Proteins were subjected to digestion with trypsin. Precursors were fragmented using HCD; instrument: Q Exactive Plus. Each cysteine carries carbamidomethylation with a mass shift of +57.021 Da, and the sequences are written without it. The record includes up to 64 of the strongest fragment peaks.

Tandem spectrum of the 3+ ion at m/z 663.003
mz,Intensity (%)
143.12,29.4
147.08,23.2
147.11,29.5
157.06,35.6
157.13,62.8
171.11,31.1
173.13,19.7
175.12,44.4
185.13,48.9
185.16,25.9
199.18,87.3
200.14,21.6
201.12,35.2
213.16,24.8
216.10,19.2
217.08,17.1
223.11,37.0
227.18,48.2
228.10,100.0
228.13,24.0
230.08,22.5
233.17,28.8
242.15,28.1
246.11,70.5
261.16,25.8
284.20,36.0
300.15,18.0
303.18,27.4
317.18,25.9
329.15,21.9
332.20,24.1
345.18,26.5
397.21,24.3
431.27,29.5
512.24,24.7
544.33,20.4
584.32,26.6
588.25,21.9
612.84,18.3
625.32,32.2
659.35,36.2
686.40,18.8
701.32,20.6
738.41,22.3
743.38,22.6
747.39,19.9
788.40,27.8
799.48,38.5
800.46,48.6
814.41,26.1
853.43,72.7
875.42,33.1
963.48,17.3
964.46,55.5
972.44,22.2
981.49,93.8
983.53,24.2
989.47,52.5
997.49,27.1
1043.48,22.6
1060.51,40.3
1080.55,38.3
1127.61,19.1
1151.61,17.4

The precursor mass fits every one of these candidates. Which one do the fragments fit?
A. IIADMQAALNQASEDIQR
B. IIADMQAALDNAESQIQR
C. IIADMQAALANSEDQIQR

C, IIADMQAALANSEDQIQR. For the b and y ions, the match counts are 6 for A, 7 for B and 11 for C.

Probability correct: 99%
Fragment matches:
mz,ion
175.12,y1
303.18,y2
544.33,y4
659.35,y5
788.40,y6
875.42,y7
989.47,y8
1060.51,y9
227.18,b2
743.38,b7
814.41,b8
972.44,y8-NH3
1043.48,y9-NH3
199.18,a2
300.15,internal-IAD